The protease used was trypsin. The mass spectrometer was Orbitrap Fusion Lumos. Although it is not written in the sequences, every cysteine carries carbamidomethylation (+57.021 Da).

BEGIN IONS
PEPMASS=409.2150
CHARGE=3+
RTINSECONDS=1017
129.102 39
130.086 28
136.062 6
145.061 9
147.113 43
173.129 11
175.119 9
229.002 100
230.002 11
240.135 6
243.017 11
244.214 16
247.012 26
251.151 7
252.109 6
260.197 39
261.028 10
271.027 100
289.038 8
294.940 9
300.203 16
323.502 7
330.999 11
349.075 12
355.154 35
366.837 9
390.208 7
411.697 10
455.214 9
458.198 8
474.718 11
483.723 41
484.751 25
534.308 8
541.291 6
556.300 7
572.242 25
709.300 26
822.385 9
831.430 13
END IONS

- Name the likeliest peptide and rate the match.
  GSLHNGREDIK
ID confidence: confident, 99%

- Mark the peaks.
  y1-18 (129.102) | y1-17 (130.086) | b2 (145.061) | y1 (147.113) | b3-18 (240.135) | y2 (260.197) | y8^3 (323.502) | y10^3 (390.208) | int(GRED) (458.198) | b9-18^2 (474.718) | b9^2 (483.723) | y8^2 (484.751) | y9^2 (541.291) | y7 (831.430)